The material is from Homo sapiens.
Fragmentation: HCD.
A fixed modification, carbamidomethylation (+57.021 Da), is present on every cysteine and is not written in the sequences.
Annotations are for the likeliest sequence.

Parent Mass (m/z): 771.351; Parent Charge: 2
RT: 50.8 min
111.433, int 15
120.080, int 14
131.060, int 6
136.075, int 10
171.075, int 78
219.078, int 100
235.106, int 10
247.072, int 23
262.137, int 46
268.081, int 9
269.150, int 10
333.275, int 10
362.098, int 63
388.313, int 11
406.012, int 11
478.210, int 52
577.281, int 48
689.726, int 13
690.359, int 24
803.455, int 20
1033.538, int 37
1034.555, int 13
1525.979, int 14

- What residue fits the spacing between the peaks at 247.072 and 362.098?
  A residue mass of 115.027, that of aspartate (D), matches the observed gap of 115.026.

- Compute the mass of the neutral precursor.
  It comes to 1540.687 Da, via (m/z − 1.00728) × 2.

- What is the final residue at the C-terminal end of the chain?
  K, that is, lysine.

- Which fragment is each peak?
  immonium F	120.08
a2	219.08
b2	247.07
y2	262.14
b3	362.10
y4	478.21
y5	577.28
y6	690.36
y9	1033.54

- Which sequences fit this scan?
  DMDFTELIVTDDK (confidence 99%)

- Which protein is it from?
  Transmembrane domain-containing protein TMIGD3 (TMIGD3, P0DMS9), residues 164 to 176.

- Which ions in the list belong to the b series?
  b2 and b3.

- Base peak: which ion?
  m/z 219.078, ion a2, the first 2 residues (DM), charge 1+, minus CO.

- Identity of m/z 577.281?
  It is y5 at m/z 577.281: the last 5 residues (VTDDK), charge 1+.